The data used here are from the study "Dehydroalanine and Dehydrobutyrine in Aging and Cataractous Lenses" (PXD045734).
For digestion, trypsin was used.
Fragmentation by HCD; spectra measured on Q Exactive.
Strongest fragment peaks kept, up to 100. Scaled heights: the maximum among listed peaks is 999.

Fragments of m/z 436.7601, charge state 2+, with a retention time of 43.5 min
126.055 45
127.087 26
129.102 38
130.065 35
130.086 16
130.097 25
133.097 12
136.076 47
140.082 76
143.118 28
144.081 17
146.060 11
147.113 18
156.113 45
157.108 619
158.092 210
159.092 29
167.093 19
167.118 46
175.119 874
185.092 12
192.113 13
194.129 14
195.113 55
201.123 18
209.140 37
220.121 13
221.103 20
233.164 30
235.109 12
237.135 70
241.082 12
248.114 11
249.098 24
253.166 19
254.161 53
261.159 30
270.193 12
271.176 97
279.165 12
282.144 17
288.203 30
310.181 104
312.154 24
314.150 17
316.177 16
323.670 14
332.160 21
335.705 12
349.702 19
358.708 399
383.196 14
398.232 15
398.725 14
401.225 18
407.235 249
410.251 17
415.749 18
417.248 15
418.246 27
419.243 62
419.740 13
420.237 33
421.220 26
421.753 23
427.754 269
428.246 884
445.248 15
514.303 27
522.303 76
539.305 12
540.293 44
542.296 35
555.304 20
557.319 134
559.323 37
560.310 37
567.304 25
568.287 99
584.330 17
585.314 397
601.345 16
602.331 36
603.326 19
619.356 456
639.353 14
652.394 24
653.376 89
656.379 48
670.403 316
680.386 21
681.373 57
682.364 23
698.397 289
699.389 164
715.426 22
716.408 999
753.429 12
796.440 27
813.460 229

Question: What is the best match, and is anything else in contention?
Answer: RPPSFLR
Confidence: 98%

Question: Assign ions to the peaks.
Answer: {"y1": 175.119, "y2": 288.203, "y4": 522.303, "y5": 619.356, "y5²⁺": 310.181, "y6": 716.408, "y6²⁺": 358.708, "b2": 254.161, "b5": 585.314, "b6": 698.397, "b6²⁺": 349.702, "y1-H2O": 157.108, "y1-NH3": 158.092, "y2-H2O": 270.193, "y2-NH3": 271.176, "y3-NH3": 418.246, "y5-H2O": 601.345, "y5-NH3": 602.331, "b2-NH3": 237.135, "b4-H2O": 420.237, "b4-NH3": 421.220, "b5-H2O": 567.304, "b5-NH3": 568.287, "b6-H2O": 680.386, "b6-NH3": 681.373, "a5": 557.319, "a6": 670.403, "p-H2O²⁺": 427.754, "p-NH3²⁺": 428.246, "internal PP-CO": 167.118, "internal PS": 185.092, "internal PP": 195.113, "internal FL-CO": 233.164, "internal SF": 235.109, "internal FL": 261.159, "internal PPS": 282.144, "internal PSF-H2O": 314.150, "internal PSF": 332.160, "internal PPSFL": 542.296}

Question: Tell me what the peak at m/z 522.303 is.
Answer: m/z 522.303 is due to y4, that is, the last 4 residues (SFLR), charge 1+.

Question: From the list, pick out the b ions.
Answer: b2, b5 and b6.

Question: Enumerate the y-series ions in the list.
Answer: y1, y2, y4, y5 and y6.

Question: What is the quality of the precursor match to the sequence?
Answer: We calculate m/z 436.7587, so the error is +3.2 ppm.